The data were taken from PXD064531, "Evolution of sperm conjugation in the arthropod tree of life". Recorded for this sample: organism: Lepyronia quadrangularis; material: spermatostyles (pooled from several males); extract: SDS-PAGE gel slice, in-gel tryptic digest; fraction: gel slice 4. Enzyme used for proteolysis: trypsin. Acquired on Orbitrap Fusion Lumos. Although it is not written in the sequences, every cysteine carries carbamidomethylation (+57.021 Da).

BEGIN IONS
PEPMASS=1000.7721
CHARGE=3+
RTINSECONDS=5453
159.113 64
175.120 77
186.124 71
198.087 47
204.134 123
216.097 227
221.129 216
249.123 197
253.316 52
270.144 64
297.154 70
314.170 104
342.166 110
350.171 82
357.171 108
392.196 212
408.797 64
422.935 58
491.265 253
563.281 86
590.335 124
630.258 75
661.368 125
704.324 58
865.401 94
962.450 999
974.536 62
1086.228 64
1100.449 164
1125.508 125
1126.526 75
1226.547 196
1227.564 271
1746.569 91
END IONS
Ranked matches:
1) (ac)-ADIEDTHFETGDSGASVTYPMQCSALR (90%)
Modified residues: acetylation on the N-terminus; Chemical formula: C125H190N34O48S2; Monoisotopic mass: 2999.2913 Da; Precursor mass error: +1.1 ppm; Bond coverage: 7 of 26; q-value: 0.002; Protein match: Eukaryotic translation initiation factor 5A (g.17270, A0A1B6GK56); Precursor neutral mass: 2999.294 Da; Order taken from the database: A1-I3, E4-E9, T10-V17, M21-L26
Fragment matches: 175.120 [y1]; 198.087 [int. SGA-18]; 216.097 [int. SGA]; 314.170 [a3]; 342.166 [b3]; 865.401 [y7]; 962.450 [y8]; 1100.449 [b9]; 1125.508 [y9]; 1226.547 [y10]